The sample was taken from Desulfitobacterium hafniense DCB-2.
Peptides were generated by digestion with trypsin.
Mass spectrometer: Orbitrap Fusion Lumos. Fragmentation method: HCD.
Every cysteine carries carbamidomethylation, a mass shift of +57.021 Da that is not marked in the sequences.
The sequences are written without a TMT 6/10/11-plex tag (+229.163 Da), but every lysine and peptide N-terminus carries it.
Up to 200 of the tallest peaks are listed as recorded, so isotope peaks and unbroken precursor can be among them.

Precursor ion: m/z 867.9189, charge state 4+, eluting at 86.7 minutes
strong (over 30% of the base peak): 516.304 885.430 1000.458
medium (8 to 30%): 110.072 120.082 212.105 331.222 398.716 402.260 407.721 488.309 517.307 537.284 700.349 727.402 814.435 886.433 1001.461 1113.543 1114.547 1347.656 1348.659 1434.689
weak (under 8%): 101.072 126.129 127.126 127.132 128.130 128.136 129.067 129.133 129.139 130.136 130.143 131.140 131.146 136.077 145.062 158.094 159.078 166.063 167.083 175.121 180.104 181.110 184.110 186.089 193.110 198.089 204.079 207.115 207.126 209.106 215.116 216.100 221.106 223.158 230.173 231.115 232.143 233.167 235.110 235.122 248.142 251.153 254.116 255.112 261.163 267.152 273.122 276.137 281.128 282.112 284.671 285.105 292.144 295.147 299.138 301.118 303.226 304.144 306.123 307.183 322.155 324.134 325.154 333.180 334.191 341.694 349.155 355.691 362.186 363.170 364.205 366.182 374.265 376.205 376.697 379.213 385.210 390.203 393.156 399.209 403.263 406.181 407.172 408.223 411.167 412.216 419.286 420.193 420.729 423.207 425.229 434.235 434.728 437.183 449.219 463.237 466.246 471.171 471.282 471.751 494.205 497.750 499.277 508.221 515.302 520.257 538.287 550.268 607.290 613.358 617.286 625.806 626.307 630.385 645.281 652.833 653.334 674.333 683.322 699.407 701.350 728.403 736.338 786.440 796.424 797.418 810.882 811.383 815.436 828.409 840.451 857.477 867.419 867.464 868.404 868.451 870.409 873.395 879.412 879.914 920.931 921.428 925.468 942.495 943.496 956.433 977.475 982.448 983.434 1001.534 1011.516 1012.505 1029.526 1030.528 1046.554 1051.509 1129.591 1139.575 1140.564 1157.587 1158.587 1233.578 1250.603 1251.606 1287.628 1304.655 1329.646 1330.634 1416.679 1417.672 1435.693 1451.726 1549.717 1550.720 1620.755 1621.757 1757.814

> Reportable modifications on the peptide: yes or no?
Yes, as follows: oxidation on M14.

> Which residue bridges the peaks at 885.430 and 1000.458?
Observed 115.028, residue mass 115.027, matched to aspartate (D).

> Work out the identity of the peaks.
{"175.121": "y1 +R", "232.143": "y2 +G", "379.213": "y3 +F", "466.246": "y4 +S", "537.284": "y5 +A", "700.349": "y6 +Y", "828.409": "y7 +Q", "885.430": "y8 +G", "1000.458": "y9 +D", "1113.543": "y10 +L", "1250.603": "y11 +H", "625.806": "y11++", "1347.656": "y12 +P", "674.333": "y12++", "1434.689": "y13 +S", "1549.717": "y14 +D", "1620.755": "y15 +A", "810.882": "y15++", "1757.814": "y16 +H", "879.412": "y16++", "331.222": "b1 +T", "402.260": "b2 +A", "516.304": "b3 +N", "613.358": "b4 +P", "727.402": "b5 +N", "814.435": "b6 +S", "942.495": "b8 +AG", "1029.526": "b9 +S", "1157.587": "b10 +Q", "1304.655": "b11 +F", "1451.726": "b12 +F", "158.094": "y1-NH3", "215.116": "y2-NH3", "362.186": "y3-NH3", "449.219": "y4-NH3", "520.257": "y5-NH3", "683.322": "y6-NH3", "811.383": "y7-NH3", "982.448": "y9-H2O", "983.434": "y9-NH3", "1233.578": "y11-NH3", "617.286": "y11-NH3++", "1329.646": "y12-H2O", "1330.634": "y12-NH3", "1416.679": "y13-H2O", "870.409": "y16-H2O++", "499.277": "b3-NH3", "796.424": "b6-H2O", "925.468": "b8-NH3", "1011.516": "b9-H2O", "1012.505": "b9-NH3", "1139.575": "b10-H2O", "1140.564": "b10-NH3", "1287.628": "b11-NH3", "303.226": "a1", "374.265": "a2", "488.309": "a3", "699.407": "a5", "786.440": "a6", "1001.534": "a9", "1129.591": "a10", "129.067": "int AG", "145.062": "int GS", "159.078": "int SA", "181.110": "int HA-CO", "184.110": "int NP-CO", "186.089": "int AN", "198.089": "int SQ-H2O", "207.115": "int YA-CO", "207.126": "int PH-CO", "209.106": "int HA", "212.105": "int NP", "216.100": "int SQ", "223.158": "int HL-CO", "233.167": "int FL-CO", "235.110": "int YA", "235.122": "int PH", "248.142": "int QF-CO", "251.153": "int HL", "255.112": "int NSA-H2O", "261.163": "int FL", "267.152": "int FF-CO", "273.122": "int NSA", "276.137": "int QF", "281.128": "int PNS-H2O", "285.105": "int M[+15.9949]H", "295.147": "int FF", "299.138": "int PNS", "301.118": "int DGQ", "304.144": "int SPH-H2O", "322.155": "int SPH", "324.134": "int HAD", "349.155": "int GQY", "363.170": "int SQF", "366.182": "int HLD", "411.167": "int HADS", "420.193": "int GSQF", "423.207": "int QFF", "437.183": "int DSPH", "463.237": "int PHLD", "471.171": "int M[+15.9949]HAD", "101.072": "imm Q", "110.072": "imm H", "120.082": "imm F", "136.077": "imm Y", "230.173": "whole tag", "126.129": "tag reporter", "127.126": "tag reporter", "127.132": "tag reporter", "128.130": "tag reporter", "128.136": "tag reporter", "129.133": "tag reporter", "129.139": "tag reporter", "130.136": "tag reporter", "130.143": "tag reporter", "131.140": "tag reporter", "131.146": "tag reporter", "403.263": "b2 13C", "517.307": "b3 13C", "538.287": "y5 13C", "626.307": "y11++ 13C", "701.350": "y6 13C", "728.403": "b5 13C", "815.436": "b6 13C", "879.914": "y16++ 13C", "886.433": "y8 13C", "943.496": "b8 13C", "1001.461": "y9 13C", "1030.528": "b9 13C", "1114.547": "y10 13C", "1158.587": "b10 13C", "1251.606": "y11 13C", "1348.659": "y12 13C", "1417.672": "y13-H2O 13C", "1435.693": "y13 13C", "1550.720": "y14 13C", "1621.757": "y15 13C"}

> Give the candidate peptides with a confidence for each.
1. TANPNSAGSQFFLM[+15.9949]HADSPHLDGQYASFGR (0.99)

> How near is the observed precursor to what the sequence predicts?
Calc. m/z 867.9112, error +8.9 ppm.

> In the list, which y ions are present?
y1, y2, y3, y4, y5, y6, y7, y8, y9, y10, y11, y12, y13, y14, y15 and y16.